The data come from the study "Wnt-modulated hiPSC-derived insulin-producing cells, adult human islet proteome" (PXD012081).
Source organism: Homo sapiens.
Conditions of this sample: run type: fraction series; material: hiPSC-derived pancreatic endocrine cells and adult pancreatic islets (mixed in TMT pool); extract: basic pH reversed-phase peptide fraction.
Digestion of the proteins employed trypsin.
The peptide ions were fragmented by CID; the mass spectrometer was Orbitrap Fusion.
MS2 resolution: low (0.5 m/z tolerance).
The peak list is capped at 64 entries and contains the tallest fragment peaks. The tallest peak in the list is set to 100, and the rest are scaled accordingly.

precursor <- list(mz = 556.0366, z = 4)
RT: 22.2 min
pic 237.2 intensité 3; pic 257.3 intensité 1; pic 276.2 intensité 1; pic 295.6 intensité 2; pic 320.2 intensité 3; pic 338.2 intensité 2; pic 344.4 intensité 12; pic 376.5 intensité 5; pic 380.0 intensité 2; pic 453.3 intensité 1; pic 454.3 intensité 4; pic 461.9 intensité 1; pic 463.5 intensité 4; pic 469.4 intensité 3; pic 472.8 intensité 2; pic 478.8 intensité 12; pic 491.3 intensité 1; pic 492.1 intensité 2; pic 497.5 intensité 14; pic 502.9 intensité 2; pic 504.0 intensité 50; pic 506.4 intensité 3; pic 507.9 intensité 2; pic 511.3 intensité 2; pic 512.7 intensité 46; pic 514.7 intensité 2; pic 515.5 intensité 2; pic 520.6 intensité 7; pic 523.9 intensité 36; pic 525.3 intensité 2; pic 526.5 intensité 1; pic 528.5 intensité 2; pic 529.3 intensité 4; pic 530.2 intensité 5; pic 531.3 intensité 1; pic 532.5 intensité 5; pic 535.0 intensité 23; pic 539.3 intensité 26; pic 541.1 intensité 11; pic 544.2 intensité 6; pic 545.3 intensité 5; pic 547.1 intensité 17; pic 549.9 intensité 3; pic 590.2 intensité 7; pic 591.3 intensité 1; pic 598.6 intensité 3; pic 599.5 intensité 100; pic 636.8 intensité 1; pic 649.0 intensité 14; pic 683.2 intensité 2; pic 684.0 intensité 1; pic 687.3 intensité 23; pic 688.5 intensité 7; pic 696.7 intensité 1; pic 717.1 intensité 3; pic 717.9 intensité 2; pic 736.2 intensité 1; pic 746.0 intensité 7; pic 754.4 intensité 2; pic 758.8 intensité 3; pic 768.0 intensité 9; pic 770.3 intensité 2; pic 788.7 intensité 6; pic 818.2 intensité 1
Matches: {"[+229.1629]-K[+229.1629]TAYC[+57.0215]DVHTPPGC[+57.0215]TR": "99%"}
Modifications: a TMT 6/10/11-plex tag on the N-terminus, a TMT 6/10/11-plex tag on K1, carbamidomethylation on C5 and carbamidomethylation on C13 | Precursor mass error: -0.6 ppm | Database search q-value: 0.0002 | Source protein: Bromodomain-containing protein 1 (BRD1, O95696) | Position in protein: 381-395 | Species: Homo sapiens | Stretches of unproven order: K1-D6, P11-R15
Identified fragments: 590.2 -> y5 | 687.3 -> y6 | 344.4 -> y6^2 | 463.5 -> y8^2 | 599.5 -> b6^2 | 649.0 -> b7^2 | 478.8 -> b8^3 | 768.0 -> b9^2 | 504.0 -> y9-H2O^2 | 512.7 -> y9^2 or b9^3 | 591.3 -> y5+i